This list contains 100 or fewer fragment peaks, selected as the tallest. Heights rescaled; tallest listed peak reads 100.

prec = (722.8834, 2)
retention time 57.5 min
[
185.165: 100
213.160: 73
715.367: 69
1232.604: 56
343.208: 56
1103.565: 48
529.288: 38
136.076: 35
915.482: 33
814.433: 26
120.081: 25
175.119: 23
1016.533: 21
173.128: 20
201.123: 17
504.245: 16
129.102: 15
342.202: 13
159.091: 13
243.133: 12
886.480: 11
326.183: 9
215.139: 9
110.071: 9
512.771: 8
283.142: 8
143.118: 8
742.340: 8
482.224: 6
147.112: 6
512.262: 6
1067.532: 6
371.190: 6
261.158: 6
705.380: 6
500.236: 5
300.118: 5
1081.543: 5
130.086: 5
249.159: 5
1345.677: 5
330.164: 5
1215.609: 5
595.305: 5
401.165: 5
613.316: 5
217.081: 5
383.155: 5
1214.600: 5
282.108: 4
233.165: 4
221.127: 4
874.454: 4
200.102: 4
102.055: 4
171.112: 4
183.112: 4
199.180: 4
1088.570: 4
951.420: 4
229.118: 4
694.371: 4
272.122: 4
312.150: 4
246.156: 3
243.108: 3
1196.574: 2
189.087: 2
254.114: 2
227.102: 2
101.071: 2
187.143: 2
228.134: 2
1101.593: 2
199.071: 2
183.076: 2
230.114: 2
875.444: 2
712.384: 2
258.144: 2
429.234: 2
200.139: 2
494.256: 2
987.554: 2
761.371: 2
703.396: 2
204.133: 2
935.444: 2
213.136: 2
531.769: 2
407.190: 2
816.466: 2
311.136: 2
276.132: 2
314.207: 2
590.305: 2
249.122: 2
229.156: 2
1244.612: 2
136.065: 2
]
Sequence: VLESTTVWWPAR
Probability correct: 99%
Modifications: none | Calculated mass: 1443.7510 Da | Precursor error: +0.8 ppm | Protein match: Uncharacterized protein (PSYICH_LOCUS4027, A0A9P0CJX3) | Residues: 232-243 | Precursor neutral mass: 1443.752 Da
Fragment assignments: y(1) = 175.119 | y(2) = 246.156 | y(3) = 343.208 | y(4) = 529.288 | y(5) = 715.367 | y(6) = 814.433 | y(7) = 915.482 | y(8) = 1016.533 | y(9) = 1103.565 | y(10) = 1232.604 | y(11) = 1345.677 | b(2) = 213.160 | b(3) = 342.202 | b(4) = 429.234 | y(3)-NH3 = 326.183 | y(10)-H2O = 1214.600 | b(6)-H2O = 613.316 | b(7)-H2O = 712.384 | a(2) = 185.165 | a(3) = 314.207 | internal TV-CO = 173.128 | internal TV-H2O = 183.112 | internal ST = 189.087 | internal ES-H2O = 199.071 | internal TV = 201.123 | internal LE-CO = 215.139 | internal ES = 217.081 | internal LE = 243.133 | internal LES = 330.164 | E immonium = 102.055 | W immonium = 159.091 | y(10)-H2O iso1 = 1215.609

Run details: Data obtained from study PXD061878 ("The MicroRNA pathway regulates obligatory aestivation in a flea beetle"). Sample origin: Psylliodes chrysocephalus. Recorded for this sample: material: whole body, adult females (pool of 4). Peptides were produced with trypsin as the protease. Setup: Q Exactive, HCD.